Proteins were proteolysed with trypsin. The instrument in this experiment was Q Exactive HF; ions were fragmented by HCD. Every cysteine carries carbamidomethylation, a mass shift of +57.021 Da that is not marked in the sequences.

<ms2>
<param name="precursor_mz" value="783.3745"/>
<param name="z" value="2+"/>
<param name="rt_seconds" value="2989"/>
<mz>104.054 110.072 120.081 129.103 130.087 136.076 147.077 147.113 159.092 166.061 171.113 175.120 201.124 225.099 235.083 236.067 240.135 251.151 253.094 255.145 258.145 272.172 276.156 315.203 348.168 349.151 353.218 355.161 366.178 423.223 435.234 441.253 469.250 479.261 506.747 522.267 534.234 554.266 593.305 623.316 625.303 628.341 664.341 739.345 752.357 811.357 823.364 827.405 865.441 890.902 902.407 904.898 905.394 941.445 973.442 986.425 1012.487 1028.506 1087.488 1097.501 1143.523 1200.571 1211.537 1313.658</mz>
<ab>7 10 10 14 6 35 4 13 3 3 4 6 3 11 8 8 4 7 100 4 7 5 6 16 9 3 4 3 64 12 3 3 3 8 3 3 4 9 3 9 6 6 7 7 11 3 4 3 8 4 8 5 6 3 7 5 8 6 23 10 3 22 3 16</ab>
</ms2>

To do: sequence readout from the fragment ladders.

For the precursor at m/z 783.3745 in charge state 2+, the neutral mass is 1564.734 Da.

y fragments, read from the C-terminus, starting with one water and one proton (19.018):
y1 147.113: +128.095 = K
y2 276.156: +129.043 = E
y3 423.223: +147.067 = F
y4 554.266: +131.043 = M
y5 625.303: +71.037 = A
y6 739.345: +114.042 = N
y7 902.407: +163.062 = Y
y8 973.442: +71.035 = A
y9 1087.488: +114.046 = N
y10 1200.571: +113.083 = L/I
y11 1313.658: +113.087 = L/I
Taking the last y ion from MH+ leaves 252.08 = a gap that could be D + H

Series: b; read from: N-terminus; start: a proton (1.007):
b2 253.094: +252.087 = a gap that could be D + H
b3 366.178: +113.084 = L/I
b4 479.261: +113.083 = L/I
b5 593.305: +114.044 = N
b6 664.341: +71.036 = A
b7 827.405: +163.064 = Y
b8 941.445: +114.040 = N
b9 1012.487: +71.042 = A
b10 1143.523: +131.036 = M
Step from the final b ion to the whole peptide (MH+ - H2O): 404.21 = an unresolved gap

Putting the steps together: {252.087}LLNAYNAMFEK. This is not a full sequence. Each L may be isoleucine.

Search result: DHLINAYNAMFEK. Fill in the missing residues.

DH accounts for the 252.087 gap (calc. 252.086).
The peptide's calculated mass is 1564.734 Da.

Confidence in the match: 99%
Fragment ions:
147.113	y1
276.156	y2
423.223	y3
554.266	y4
625.303	y5
739.345	y6
902.407	y7
973.442	y8
1087.488	y9
1200.571	y10
1313.658	y11
253.094	b2
366.178	b3
479.261	b4
593.305	b5
664.341	b6
827.405	b7
941.445	b8
1012.487	b9
506.747	b9^2
1143.523	b10
129.103	y1-H2O
130.087	y1-NH3
258.145	y2-H2O
235.083	b2-H2O
348.168	b3-H2O
225.099	a2
251.151	int. HL
349.151	int. NAY
104.054	imm. M
110.072	imm. H
120.081	imm. F
136.076	imm. Y